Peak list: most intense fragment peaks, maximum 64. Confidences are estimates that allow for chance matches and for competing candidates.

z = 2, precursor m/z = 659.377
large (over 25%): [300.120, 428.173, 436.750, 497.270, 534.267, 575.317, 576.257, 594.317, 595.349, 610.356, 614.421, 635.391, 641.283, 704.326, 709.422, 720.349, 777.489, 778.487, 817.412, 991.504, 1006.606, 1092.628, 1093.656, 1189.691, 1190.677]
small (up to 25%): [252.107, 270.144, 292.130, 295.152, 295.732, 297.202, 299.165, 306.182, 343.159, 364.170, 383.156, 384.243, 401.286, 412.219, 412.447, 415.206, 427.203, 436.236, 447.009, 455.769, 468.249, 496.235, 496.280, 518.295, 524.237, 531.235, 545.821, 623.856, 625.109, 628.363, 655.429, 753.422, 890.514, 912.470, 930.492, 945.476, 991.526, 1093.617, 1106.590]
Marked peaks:
614.42	y5
777.49	y6 +Y
1092.63	y9 +SDL
1189.69	y10 +P
595.35	y10^2
428.17	b4
704.33	b6 +LY
945.48	b8 +QI
300.12	internal-PSD
518.30	internal-LYQI
Leading candidate: [Carbamidomethyl]-APSDLYQIILK, fairly confident, 85%
Monoisotopic mass: 1316.7340 Da
Intensity explained: 25%
Cleavages seen: 6 of 10
Protein match: Calpain-1 catalytic subunit (CAPN1, P07384)
Residues: 230-240
Measured neutral mass: 1316.739 Da
Residues the ladder does not order: S3-D4, Q7-I8, I9-K11

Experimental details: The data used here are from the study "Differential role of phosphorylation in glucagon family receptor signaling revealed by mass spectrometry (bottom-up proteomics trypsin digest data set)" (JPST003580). In terms of species, the sample is from Homo sapiens. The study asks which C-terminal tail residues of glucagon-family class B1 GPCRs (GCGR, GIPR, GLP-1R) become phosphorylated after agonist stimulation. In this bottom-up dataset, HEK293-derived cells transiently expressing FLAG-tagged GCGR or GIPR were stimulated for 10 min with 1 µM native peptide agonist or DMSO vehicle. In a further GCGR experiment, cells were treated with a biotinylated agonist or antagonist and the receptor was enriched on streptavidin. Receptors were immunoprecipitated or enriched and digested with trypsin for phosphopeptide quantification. Conditions of this sample: strain: FreeStyle 293-F; material: cells; treatment: vehicle (DMSO); time: 10 min. The digest was prepared with trypsin.